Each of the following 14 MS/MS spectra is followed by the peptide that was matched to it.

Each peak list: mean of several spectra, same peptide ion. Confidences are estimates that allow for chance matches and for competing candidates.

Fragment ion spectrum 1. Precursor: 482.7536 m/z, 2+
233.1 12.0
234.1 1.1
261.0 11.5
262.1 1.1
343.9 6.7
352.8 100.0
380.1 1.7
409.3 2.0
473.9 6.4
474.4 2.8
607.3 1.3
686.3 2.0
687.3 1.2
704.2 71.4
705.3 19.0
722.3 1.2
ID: FLPNLHSH (confidence 99%)
Explained intensity: 85%
From protein: Large ribosomal subunit protein bL28 (rpmB, P0A7M2)
Order not shown by the fragments: F1-L2, P3-L5, S7-H8
Fragment matches: a2 (233.1), b2 (261.0), y6²⁺ (352.8), y3 (380.1), prec-H2O²⁺ (473.9), y6 (704.2), b6 (722.3)

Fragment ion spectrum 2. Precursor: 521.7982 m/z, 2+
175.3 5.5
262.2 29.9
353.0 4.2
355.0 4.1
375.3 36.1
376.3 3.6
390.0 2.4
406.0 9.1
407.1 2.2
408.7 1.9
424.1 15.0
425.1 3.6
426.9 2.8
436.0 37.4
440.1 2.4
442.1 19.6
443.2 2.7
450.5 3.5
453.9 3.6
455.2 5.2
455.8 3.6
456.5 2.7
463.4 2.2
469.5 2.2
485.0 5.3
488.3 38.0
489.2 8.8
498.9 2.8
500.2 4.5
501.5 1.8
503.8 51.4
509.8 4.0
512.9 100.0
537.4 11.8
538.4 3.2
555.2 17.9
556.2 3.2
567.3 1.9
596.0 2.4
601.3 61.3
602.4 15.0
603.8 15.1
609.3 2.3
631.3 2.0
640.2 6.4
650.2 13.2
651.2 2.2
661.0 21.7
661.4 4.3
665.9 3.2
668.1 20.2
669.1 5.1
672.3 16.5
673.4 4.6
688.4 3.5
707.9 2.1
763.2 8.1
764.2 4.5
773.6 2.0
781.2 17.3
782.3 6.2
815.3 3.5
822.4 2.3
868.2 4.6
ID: DGPTALILSR (confidence 99%)
Explained intensity: 70%
From protein: Transketolase 1 (tktA, P27302)
Order not shown by the fragments: D1-G2, P3-T4, S9-R10
Fragment matches: y2 (262.2), b4-H2O (353.0), y3 (375.3), y3+i (376.3), b5-H2O (424.1), b5-H2O+i (425.1), y8²⁺ (436.0), b5 (442.1), b5+i (443.2), y4 (488.3), y4+i (489.2), prec-H2O²⁺ (512.9), b6 (555.2), b6+i (556.2), y5 (601.3), y5+i (602.4), b7-H2O (650.2), b7-H2O+i (651.2), b7 (668.1), b7+i (669.1), y6 (672.3), y6+i (673.4), b8-H2O (763.2), b8-H2O+i (764.2), b8 (781.2), b8+i (782.3)

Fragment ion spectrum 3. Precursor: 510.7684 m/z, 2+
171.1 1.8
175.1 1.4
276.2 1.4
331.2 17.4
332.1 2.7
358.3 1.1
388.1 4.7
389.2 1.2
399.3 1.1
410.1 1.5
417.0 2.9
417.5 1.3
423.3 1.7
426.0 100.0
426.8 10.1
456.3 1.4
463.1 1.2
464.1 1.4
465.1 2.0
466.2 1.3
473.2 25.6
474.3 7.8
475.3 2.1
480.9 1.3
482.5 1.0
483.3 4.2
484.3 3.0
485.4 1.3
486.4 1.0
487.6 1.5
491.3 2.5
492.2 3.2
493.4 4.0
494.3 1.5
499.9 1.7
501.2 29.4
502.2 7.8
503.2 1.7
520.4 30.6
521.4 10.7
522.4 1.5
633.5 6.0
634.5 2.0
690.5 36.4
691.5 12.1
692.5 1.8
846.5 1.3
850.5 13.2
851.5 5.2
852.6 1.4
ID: GIC[+57.0215]GLPFTR (confidence 99%)
Explained intensity: 74%
From protein: Ribosomal protein S12 methylthiotransferase accessory factor YcaO (ycaO, P75838)
Order not shown by the fragments: G1-I2, P6-R9
Fragment matches: b3 (331.2), b4 (388.1), b4+i (389.2), y7²⁺ (426.0), b5-H2O (483.3), b5 (501.2), b5+i (502.2), y4 (520.4), y4+i (521.4), y5 (633.5), y5+i (634.5), y6 (690.5), y6+i (691.5), y7 (850.5), y7+i (851.5)

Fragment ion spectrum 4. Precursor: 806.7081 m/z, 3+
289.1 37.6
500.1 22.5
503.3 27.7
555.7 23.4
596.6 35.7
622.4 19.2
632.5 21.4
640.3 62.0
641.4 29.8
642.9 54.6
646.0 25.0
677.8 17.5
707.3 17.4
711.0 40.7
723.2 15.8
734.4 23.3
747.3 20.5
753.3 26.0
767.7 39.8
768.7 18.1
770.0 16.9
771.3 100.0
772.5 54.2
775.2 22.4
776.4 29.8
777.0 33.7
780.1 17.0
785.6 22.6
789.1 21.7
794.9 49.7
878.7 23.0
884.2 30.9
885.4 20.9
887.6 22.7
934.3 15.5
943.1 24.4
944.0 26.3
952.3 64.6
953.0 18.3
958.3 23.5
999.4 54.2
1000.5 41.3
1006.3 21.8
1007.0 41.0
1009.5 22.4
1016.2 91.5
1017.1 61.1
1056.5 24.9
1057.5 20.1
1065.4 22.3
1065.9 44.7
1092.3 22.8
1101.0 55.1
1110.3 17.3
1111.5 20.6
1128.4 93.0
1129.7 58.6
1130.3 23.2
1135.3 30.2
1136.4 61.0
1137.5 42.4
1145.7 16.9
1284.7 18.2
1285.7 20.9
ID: C[+57.0215]GAVKEEC[+57.0215]AEGVEDIMHTLAAK (confidence 99%)
Explained intensity: 54%
From protein: Zinc uptake regulation protein (zur, P0AC51)
Order not shown by the fragments: G2-V4, E7-C8, T18-L19
Fragment matches: y3 (289.1), y5 or b9²⁺ (503.3), b11²⁺ (596.6), y6 (640.3), y6+i (641.4), y12²⁺ (642.9), b12²⁺ (646.0), y18³⁺ (677.8), y13²⁺ (707.3), y7-H2O or y21³⁺ (753.3), b14²⁺ (767.7), y7 (771.3), y8 (884.2), y16²⁺ (887.6), b8 (934.3), y17²⁺ (952.3), b17²⁺ (958.3), y9 (999.4), y9+i (1000.5), y18²⁺ (1016.2), b19-H2O²⁺ or y19-H2O²⁺ (1056.5), b19²⁺ or y19²⁺ (1065.4), b20²⁺ or y20²⁺ (1101.0), y10 (1128.4), y21²⁺ (1129.7), b21²⁺ (1136.4), y12 (1284.7)

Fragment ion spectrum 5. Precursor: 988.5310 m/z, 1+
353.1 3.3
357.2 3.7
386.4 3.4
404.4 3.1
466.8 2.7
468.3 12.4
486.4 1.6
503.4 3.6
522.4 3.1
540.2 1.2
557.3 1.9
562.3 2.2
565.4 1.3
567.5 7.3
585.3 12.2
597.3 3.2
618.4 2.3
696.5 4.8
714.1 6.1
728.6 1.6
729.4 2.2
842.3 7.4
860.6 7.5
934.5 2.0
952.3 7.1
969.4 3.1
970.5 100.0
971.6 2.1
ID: EIQDVEKK (confidence 99%)
Explained intensity: 61%
From protein: Pole-localizer protein TmaR (tmaR, P0A8M6)
Order not shown by the fragments: E1-Q3, E6-K8
Fragment matches: b4-H2O (468.3), y4 (503.4), b5 (585.3), y5 (618.4), prec-H2O (970.5)

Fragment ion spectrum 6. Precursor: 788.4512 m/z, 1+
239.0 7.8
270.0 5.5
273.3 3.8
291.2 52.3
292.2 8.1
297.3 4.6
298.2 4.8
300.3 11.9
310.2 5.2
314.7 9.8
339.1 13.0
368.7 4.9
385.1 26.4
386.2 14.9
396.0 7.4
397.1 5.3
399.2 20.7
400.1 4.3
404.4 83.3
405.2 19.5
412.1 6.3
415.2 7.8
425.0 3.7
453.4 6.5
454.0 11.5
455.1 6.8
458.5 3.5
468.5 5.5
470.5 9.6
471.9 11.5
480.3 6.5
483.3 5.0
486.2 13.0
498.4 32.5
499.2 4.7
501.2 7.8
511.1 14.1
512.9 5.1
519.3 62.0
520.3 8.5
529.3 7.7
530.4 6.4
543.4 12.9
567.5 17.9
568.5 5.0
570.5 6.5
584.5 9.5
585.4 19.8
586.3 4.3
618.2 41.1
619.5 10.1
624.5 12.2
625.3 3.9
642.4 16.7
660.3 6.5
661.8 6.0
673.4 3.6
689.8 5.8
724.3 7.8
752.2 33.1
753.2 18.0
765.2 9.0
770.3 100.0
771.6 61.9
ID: AVVDISGK (confidence 99%)
Explained intensity: 52%
From protein: ABC transporter periplasmic-binding protein YphF (yphF, P77269)
Order not shown by the fragments: A1-V2
Fragment matches: y3 (291.2), b4 (385.1), y4 (404.4), y4+i (405.2), b5 (498.4), b5+i (499.2), y5 (519.3), y5+i (520.3), b6-H2O (567.5), b6-H2O+i (568.5), b6 (585.4), b6+i (586.3), y6 (618.2), b7-H2O (624.5), b7 (642.4), prec-H2O (770.3)

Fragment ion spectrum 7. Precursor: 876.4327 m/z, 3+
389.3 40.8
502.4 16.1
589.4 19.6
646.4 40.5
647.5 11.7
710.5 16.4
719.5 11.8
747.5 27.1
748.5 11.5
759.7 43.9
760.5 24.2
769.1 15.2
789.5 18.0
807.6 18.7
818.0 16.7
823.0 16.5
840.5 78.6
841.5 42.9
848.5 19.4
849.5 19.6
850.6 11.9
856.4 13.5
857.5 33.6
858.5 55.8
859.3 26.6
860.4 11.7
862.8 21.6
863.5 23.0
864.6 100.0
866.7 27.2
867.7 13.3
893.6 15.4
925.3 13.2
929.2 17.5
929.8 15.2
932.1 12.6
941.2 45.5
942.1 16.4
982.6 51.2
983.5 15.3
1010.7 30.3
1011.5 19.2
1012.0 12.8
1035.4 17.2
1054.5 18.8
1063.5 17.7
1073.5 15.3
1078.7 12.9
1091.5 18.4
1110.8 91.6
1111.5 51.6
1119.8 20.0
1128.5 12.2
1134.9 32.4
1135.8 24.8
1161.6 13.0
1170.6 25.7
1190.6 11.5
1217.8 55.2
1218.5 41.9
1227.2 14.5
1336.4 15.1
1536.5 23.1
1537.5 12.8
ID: FPQDGTLEFSDVTVDQTTGSITLR (confidence 99%)
Explained intensity: 26%
From protein: Multidrug efflux pump subunit AcrA (acrA, P0AE06)
Order not shown by the fragments: F1-Q3, D4-F9, S10-T13, D15-Q16, T18-G19
Fragment matches: y3 (389.3), y4 (502.4), y5 (589.4), b13-H2O²⁺ (710.5), b13²⁺ (719.5), y7 (747.5), y7+i (748.5), b14²⁺ (769.1), y8 (848.5), b17-H2O²⁺ (932.1), b17²⁺ (941.2), b18-H2O²⁺ or y18-H2O²⁺ (982.6), b9 (1035.4), b20-H2O²⁺ (1054.5), b20²⁺ (1063.5), y10 (1091.5), y21²⁺ (1128.5), b22-H2O²⁺ (1161.6), b22²⁺ (1170.6), y11 (1190.6), b23²⁺ (1227.2)

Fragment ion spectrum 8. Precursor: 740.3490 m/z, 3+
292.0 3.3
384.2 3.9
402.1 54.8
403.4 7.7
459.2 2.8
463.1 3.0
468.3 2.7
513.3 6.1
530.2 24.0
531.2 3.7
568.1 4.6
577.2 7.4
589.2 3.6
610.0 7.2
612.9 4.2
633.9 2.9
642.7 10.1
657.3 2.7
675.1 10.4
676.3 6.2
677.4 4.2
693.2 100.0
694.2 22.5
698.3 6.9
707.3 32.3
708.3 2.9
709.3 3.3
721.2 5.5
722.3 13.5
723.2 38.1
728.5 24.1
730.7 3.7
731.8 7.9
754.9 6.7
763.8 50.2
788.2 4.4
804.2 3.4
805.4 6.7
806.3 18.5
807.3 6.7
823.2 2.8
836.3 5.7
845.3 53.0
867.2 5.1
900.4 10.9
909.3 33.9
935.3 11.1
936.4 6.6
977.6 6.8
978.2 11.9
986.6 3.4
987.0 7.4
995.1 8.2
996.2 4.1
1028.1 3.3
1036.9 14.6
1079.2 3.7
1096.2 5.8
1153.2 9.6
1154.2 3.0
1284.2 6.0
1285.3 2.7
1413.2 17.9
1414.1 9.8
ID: FVTDFEQQTGMEIYQPGTK (confidence 99%)
Explained intensity: 67%
From protein: NAD-dependent dihydropyrimidine dehydrogenase subunit PreT (preT, P76440)
Order not shown by the fragments: F1-V2, T3-D4, E6-Q7, Q8-T9, P16-K19
Fragment matches: y4 (402.1), b4 (463.1), y5 (530.2), y5+i (531.2), b10-H2O²⁺ (568.1), b10²⁺ (577.2), b5 (610.0), b11²⁺ (642.7), y6-H2O (675.1), y6 (693.2), y6+i (694.2), b12²⁺ (707.3), b6-H2O (721.2), b13²⁺ (763.8), y7-H2O (788.2), y14²⁺ (805.4), y7 (806.3), y7+i (807.3), b14-H2O²⁺ (836.3), b14²⁺ (845.3), b7 (867.2), b15-H2O²⁺ (900.4), b15²⁺ (909.3), y8 (935.3), y17²⁺ (987.0), b18²⁺ or y18²⁺ (1036.9), b9 (1096.2)

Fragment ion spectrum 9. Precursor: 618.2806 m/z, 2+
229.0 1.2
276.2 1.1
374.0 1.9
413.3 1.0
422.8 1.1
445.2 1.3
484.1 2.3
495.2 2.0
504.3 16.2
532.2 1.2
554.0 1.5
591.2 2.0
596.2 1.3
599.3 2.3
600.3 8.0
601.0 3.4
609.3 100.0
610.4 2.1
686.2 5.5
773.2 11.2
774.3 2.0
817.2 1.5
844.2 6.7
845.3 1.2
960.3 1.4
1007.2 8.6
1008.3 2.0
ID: EVYASSDAHEK (confidence 99%)
Explained intensity: 85%
From protein: Catalase-peroxidase (katG, P13029)
Order not shown by the fragments: E1-V2, A8-H9, E10-K11
Fragment matches: b2 (229.0), y4 (484.1), y9²⁺ (504.3), y5 (599.3), prec-H2O²⁺ (609.3), y6 (686.2), y7 (773.2), y7+i (774.3), y8 (844.2), y8+i (845.3), b9 (960.3), y9 (1007.2), y9+i (1008.3)

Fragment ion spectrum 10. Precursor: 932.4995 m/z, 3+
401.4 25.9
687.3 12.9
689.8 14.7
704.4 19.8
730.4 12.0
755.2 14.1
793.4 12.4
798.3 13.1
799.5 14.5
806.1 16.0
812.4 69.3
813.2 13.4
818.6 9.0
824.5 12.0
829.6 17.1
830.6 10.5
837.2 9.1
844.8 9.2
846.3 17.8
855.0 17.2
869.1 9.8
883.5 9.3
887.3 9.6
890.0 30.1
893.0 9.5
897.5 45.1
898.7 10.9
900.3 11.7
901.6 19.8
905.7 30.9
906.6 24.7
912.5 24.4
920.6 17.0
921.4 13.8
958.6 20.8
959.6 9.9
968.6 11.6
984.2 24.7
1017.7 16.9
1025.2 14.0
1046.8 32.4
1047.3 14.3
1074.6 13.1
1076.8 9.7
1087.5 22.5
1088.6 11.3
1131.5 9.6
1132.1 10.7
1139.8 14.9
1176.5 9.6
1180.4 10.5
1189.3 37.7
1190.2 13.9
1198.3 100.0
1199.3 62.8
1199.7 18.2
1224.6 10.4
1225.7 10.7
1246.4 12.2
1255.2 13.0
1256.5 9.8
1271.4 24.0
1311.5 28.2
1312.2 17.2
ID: FVDRGERPFVLGPTHEEVITDLIR (confidence 99%)
Explained intensity: 39%
From protein: Proline--tRNA ligase (proS, P16659)
Order not shown by the fragments: F1-D3, G5-E6, P8-T14, I19-D21
Fragment matches: y3 (401.4), b12²⁺ or b6-NH3 (687.3), b6 (704.4), y6 (730.4), y21³⁺ (812.4), y7 (829.6), y7+i (830.6), b15²⁺ (855.0), y8 (958.6), y8+i (959.6), y17²⁺ (968.6), b17²⁺ (984.2), y18²⁺ (1046.8), y20²⁺ (1139.8), b21-H2O²⁺ (1189.3), b21²⁺ (1198.3), y10 (1224.6), b23²⁺ (1311.5)

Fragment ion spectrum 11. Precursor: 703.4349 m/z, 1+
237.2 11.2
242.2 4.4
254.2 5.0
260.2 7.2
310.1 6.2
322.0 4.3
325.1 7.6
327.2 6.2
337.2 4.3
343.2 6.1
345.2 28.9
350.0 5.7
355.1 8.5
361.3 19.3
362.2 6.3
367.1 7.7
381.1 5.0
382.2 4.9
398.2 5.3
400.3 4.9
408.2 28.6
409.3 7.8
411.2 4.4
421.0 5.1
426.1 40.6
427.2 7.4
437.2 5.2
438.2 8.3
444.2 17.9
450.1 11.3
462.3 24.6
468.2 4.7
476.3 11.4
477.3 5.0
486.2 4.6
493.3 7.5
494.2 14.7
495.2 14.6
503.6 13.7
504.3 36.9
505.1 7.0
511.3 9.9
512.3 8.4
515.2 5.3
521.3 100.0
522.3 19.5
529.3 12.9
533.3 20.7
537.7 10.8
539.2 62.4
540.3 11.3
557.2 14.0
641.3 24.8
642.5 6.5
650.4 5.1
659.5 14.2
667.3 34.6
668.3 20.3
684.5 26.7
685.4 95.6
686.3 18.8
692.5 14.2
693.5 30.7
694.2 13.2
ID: GLATTIK (confidence 99%)
Explained intensity: 31%
From protein: DNA-directed RNA polymerase subunit beta' (rpoC, P0A8T7)
Order not shown by the fragments: G1-L2, I6-K7
Fragment matches: y3 (361.3), y3+i (362.2), b5-H2O (426.1), b5-H2O+i (427.2), b5 (444.2), y4 (462.3), a6 (529.3), y5 (533.3), b6-H2O (539.2), b6-H2O+i (540.3), prec-H2O (685.4)

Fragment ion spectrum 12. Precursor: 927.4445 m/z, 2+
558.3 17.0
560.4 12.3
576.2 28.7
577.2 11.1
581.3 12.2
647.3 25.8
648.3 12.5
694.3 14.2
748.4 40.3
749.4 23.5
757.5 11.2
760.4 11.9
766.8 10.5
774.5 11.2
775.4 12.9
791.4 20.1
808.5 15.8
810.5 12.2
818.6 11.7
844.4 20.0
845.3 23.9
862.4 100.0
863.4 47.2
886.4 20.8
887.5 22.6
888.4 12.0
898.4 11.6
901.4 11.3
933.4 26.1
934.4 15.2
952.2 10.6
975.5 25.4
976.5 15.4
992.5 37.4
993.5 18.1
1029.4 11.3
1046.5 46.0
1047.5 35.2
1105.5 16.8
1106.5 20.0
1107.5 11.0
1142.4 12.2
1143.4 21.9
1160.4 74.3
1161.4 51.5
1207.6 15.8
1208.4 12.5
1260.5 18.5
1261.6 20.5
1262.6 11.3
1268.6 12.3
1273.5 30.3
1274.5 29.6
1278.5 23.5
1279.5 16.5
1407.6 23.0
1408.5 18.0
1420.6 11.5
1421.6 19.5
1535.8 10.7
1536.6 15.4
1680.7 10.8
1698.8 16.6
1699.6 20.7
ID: AFSQFLNLANTAEQYH (confidence 99%)
Explained intensity: 81%
From protein: Phosphoenolpyruvate carboxylase (ppc, P00864)
Order not shown by the fragments: A1-F2, S3-Q4
Fragment matches: y4-H2O (558.3), y4 (576.2), y4+i (577.2), b5 (581.3), y5 (647.3), y5+i (648.3), b6 (694.3), y6 (748.4), y6+i (749.4), b7-NH3 (791.4), b7 (808.5), y14²⁺ (818.6), y7-H2O (844.4), y7-NH3 (845.3), y7 (862.4), y7+i (863.4), y8 (933.4), y8+i (934.4), b9-NH3 (975.5), b9-NH3+i (976.5), b9 (992.5), b9+i (993.5), y9-NH3 (1029.4), y9 (1046.5), y9+i (1047.5), b10 (1106.5), b10+i (1107.5), y10-H2O (1142.4), y10-NH3 (1143.4), y10 (1160.4), y10+i (1161.4), b11 (1207.6), b11+i (1208.4), b12-H2O (1260.5), b12-NH3 (1261.6), b12-NH3+i (1262.6), y11 (1273.5), y11+i (1274.5), b12 (1278.5), b12+i (1279.5), b13 (1407.6), b13+i (1408.5), y12 (1420.6), b14 (1535.8), b15-H2O (1680.7), b15 (1698.8)

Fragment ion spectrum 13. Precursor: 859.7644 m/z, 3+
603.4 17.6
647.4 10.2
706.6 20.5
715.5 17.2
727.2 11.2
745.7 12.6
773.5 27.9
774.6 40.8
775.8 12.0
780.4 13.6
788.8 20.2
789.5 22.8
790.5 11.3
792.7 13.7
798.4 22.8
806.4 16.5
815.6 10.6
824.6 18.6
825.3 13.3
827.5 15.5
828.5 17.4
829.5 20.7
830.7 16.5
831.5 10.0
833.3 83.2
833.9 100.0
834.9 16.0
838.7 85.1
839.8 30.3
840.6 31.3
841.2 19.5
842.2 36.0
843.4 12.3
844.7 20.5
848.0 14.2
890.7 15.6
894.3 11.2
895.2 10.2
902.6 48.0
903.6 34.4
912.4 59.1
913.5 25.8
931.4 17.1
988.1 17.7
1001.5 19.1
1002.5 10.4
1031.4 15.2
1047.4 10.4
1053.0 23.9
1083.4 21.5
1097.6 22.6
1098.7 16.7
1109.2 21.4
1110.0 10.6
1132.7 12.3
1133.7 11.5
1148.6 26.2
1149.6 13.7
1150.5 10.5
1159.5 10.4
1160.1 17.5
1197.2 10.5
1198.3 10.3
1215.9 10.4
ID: ALEVADKANPDM[+15.9949]SAM[+15.9949]VEGIELTLK (confidence 99%)
Explained intensity: 47%
From protein: Protein GrpE (grpE, P09372)
Order not shown by the fragments: A1-L2, V4-A5, D6-A8, P10-A14, E20-L21, L23-K24
Fragment matches: y5 (603.4), b14²⁺ (715.5), b7 or y13²⁺ (727.2), y7 (773.5), b15²⁺ (788.8), b8 (798.4), y15²⁺ (833.9), b16²⁺ (838.7), y16²⁺ (890.7), y8 (902.6), y8+i (903.6), b9 (912.4), b9+i (913.5), b18²⁺ (931.4), b19²⁺ (988.1), y9 (1001.5), y9+i (1002.5), y19²⁺ (1047.4), b21²⁺ (1109.2), y21²⁺ (1132.7), y10 (1148.6), y10+i (1149.6), b22²⁺ (1159.5), y22²⁺ (1197.2)

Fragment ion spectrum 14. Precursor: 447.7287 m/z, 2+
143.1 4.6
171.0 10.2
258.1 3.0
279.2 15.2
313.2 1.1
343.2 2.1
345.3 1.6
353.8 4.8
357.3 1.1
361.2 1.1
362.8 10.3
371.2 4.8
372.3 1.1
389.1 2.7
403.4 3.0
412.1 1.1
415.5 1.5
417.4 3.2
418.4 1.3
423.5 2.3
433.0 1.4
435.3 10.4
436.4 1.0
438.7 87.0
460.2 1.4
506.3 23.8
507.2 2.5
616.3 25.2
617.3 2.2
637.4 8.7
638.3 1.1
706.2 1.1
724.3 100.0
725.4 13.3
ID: AVSMARPY (confidence 99%)
Explained intensity: 95%
From protein: Universal stress protein A (uspA, P0AED0)
Order not shown by the fragments: A1-V2, P7-Y8
Fragment matches: a2 (143.1), b2 (171.0), b3 (258.1), y2 (279.2), y6-H2O²⁺ (353.8), y6²⁺ (362.8), b4-H2O (371.2), b4-H2O+i (372.3), b4 (389.1), y7-H2O²⁺ (403.4), y3-H2O (417.4), y3 (435.3), y3+i (436.4), prec-H2O²⁺ (438.7), y4 (506.3), y4+i (507.2), b6 (616.3), b6+i (617.3), y5 (637.4), y5+i (638.3), y6 (724.3), y6+i (725.4)

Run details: The sample was taken from Escherichia coli. Fragmentation = CID. Fragment masses are of low resolution, good to about 0.5 m/z.